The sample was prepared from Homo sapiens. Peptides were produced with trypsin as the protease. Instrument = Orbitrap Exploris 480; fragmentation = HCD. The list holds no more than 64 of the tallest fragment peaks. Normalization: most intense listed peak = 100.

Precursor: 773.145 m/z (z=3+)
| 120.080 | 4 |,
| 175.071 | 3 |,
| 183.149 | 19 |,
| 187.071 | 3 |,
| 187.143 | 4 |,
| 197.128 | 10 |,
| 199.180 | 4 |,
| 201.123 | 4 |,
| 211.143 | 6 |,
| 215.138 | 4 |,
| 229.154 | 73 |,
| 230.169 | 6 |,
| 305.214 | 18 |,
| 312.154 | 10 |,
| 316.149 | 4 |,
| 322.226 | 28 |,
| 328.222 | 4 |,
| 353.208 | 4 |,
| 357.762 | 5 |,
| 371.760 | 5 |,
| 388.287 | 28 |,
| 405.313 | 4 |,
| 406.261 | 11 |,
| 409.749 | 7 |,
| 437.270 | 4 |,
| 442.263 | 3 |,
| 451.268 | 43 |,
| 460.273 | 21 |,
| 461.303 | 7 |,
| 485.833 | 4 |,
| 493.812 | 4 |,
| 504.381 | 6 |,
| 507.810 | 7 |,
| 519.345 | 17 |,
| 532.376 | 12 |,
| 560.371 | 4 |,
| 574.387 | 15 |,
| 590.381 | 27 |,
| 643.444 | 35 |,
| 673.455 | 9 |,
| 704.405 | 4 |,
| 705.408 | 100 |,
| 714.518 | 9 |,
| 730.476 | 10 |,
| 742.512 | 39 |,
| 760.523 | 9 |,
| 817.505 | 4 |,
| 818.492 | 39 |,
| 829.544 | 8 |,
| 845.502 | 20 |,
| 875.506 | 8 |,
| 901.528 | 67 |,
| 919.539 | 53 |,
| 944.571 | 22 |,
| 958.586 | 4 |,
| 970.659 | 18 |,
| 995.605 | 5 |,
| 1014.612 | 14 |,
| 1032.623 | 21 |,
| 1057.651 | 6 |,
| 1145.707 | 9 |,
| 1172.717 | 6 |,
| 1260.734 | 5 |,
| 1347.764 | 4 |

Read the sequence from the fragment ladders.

Given a precursor m/z of 773.145 and a charge of 3+, the neutral mass equals 2316.413 Da.

The y ladder begins at 19.018 (water plus a proton) and is read from the C-terminus:
y2 229.154: +210.136 = a gap that may be L/I + P (this step gives no order)
y3 328.222: +99.068 = V
y4 760.523: +432.301 = K(+304.21)
y6 970.659: +210.136 = a gap that may be L/I + P (this step gives no order)
y8 1172.717: +202.058 = a gap that may be A + M, or D + S (this step gives no order)
Subtract the last y ion from the whole peptide (MH+): 1144.70 = residues left unassigned

Stepping through the b ions from the N-terminus, beginning from a proton (1.007):
b1 406.261: +405.254 = T with the terminal +304.21
b2 519.345: +113.084 = L/I
b3 590.381: +71.036 = A
b4 705.408: +115.027 = D
b5 818.492: +113.084 = L/I
b6 919.539: +101.047 = T
b7 1032.623: +113.084 = L/I
b8 1145.707: +113.084 = L/I
b9 1260.734: +115.027 = D
b10 1347.764: +87.030 = S

Together the steps give [+304.2071]-TLADLTLLDS<gap 210.136>K[+304.2071]V<gap 210.136>, with each open stretch written as its mass. I and L are not distinguished.

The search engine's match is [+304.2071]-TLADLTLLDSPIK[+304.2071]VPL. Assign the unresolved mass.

Gap 210.136 -> PI (210.137)
Gap 210.136 -> PL (210.137)
The peptide's calculated mass is 2316.417 Da.

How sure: 0.99
Assigned peaks: int AD at 187.071, int LT-CO at 187.143, int VP at 197.128, y2-H2O at 211.143, int LT at 215.138, y2 at 229.154, intact tag at 305.214, int LDS at 316.149, y3 at 328.222, b1 at 406.261, y6++ at 485.833, int K[+304.2071]V-CO at 504.381, b2 at 519.345, int K[+304.2071]V at 532.376, b3 at 590.381, int PIK[+304.2071] at 643.444, b4 at 705.408, int SPIK[+304.2071] at 730.476, y4-H2O at 742.512, y4 at 760.523, b5 at 818.492, b6-H2O at 901.528, b6 at 919.539, y6 at 970.659, b13++ at 995.605, b7-H2O at 1014.612, b7 at 1032.623, b8 at 1145.707, y8 at 1172.717, b9 at 1260.734, b10 at 1347.764